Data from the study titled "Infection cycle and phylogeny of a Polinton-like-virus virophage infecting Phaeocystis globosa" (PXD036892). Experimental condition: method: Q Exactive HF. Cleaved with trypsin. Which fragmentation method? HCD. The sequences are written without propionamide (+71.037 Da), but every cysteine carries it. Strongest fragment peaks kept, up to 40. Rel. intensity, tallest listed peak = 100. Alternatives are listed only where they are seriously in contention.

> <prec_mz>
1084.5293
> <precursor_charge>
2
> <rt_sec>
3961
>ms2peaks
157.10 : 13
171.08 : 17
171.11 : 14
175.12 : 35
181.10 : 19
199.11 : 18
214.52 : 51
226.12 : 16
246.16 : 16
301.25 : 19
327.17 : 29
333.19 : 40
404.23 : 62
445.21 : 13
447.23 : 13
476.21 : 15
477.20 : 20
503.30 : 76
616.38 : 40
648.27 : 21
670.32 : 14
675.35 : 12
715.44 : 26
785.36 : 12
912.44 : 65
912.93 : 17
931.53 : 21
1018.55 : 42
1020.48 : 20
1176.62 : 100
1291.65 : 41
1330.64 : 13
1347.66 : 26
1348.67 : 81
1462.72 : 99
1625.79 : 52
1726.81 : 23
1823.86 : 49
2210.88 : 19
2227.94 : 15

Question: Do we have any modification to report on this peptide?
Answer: Yes. What should be reported: deamidation on N10.

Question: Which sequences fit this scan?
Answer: VGSTPTYNGN(deam)GTSTDVIVASAR - very strong

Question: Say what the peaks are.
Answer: b2 157.10; VA internal 171.11; y1 175.12; TP-18 internal 181.10; TP internal 199.11; b3-18 226.12; y2 246.16; b4-18 327.17; y3 333.19; y4 404.23; PTYN internal 476.21; y5 503.30; y6 616.38; PTYNGN(deam) internal 648.27; y7 715.44; y18^2 912.44; y9 931.53; y10 1018.55; y12 1176.62; y13 1291.65; y14-18 1330.64; y14 1348.67; y15 1462.72; y16 1625.79; y17 1726.81; y18 1823.86

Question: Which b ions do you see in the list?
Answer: b2.

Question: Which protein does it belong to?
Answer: 2-isopropylmalate synthase (PANT1444_LOCUS5133, A0A7S0E825, Phaeocystis antarctica), residues 570 to 591 (shared; other genes: 1).